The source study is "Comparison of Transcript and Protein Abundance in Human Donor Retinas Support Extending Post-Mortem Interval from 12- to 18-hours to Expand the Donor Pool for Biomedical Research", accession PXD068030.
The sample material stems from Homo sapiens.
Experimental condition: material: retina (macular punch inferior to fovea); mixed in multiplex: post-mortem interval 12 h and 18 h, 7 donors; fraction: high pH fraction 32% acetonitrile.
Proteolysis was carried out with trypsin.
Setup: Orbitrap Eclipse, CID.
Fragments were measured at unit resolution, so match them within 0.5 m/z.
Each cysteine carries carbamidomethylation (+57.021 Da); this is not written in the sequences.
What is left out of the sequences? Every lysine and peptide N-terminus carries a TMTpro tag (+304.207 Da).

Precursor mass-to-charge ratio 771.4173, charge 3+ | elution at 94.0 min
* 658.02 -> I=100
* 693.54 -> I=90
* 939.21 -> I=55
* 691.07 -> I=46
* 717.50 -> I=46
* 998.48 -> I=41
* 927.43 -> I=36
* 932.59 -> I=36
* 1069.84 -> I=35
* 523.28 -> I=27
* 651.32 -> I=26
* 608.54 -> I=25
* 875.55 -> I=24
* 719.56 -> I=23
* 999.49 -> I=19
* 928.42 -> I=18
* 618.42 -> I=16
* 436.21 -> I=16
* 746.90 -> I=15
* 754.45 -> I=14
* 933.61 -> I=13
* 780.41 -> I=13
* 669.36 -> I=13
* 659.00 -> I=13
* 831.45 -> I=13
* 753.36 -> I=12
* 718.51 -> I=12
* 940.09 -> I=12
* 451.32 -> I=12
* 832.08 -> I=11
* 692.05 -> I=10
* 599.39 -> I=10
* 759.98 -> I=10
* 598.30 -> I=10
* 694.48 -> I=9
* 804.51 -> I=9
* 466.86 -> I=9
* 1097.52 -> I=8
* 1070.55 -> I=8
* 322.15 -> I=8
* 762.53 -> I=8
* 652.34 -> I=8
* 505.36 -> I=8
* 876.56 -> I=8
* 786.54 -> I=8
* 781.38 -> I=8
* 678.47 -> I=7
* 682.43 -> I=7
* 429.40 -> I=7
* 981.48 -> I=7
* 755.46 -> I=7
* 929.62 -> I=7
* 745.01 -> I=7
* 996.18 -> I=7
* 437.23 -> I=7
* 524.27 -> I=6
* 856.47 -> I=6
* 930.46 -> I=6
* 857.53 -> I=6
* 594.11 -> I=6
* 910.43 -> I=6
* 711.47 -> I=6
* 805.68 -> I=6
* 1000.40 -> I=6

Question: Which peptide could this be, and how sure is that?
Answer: SIIVSAGPWVAFEQSNFR
Probability correct: 0.99
Also possible: none

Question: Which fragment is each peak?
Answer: 322.15: y2; 436.21: y3; 437.23: y3 13C; 505.36: b2; 523.28: y4; 524.27: y4 13C; 599.39: b9-18^2; 608.54: b9^2; 618.42: b3; 651.32: y5; 652.34: y5 13C; 658.02: b10^2; 691.07: y11^2; 693.54: b11^2; 717.50: b4; 718.51: b4 13C; 719.56: y12^2; 780.41: y6; 781.38: y6 13C; 786.54: b5-18; 804.51: b5; 805.68: b5 13C; 831.45: b13^2; 875.55: b6; 876.56: b6 13C; 910.43: y7-17; 927.43: y7; 928.42: y7 13C; 932.59: b7; 933.61: b7 13C; 939.21: b15^2; 981.48: y8-17; 996.18: b16^2; 998.48: y8; 999.49: y8 13C; 1069.84: b17^2; 1097.52: y9